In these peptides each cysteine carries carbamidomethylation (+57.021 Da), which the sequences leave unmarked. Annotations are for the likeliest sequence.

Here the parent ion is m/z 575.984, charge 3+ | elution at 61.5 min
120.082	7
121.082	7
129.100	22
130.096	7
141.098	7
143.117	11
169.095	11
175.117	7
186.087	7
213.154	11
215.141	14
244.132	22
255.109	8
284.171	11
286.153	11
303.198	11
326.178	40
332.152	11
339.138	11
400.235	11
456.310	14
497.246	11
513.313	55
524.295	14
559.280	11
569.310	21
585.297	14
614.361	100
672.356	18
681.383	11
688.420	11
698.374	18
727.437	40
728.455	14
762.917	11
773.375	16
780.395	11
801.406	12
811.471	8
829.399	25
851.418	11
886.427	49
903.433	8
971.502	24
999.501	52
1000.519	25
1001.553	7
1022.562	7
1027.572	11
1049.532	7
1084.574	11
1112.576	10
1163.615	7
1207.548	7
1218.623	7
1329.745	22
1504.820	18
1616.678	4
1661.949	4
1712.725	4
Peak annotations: 175.12 y1 +R, 513.31 y5, 614.36 y6 +T, 727.44 y7 +I, 569.31 b5, 829.40 b7 +ME, 886.43 b8 +G, 999.50 b9 +L, 1112.58 b10 +I, 326.18 y3-NH3, 143.12 a2, 801.41 a7, 971.50 a9, 169.10 PA internal, 215.14 IT internal
Interpretation: GIRNQMEGLITGLPAR (90%)
Formula: C73H128N24O22S; Intensity explained: 48%; Bonds covered: 7 of 15; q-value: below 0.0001; Measured neutral mass: 1724.930 Da; Stretches of unproven order: G1-Q5, M6-E7, G12-A15

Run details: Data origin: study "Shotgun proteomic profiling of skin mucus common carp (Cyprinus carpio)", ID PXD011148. The sample originates from Cyprinus carpio. Sample details: material: skin mucus; treatment: Ichthyophthirius multifiliis exposure by cohabitation; time: 9 days post-exposure; group: exposed 9 days. The protease used was trypsin. Instrument used: TripleTOF 5600.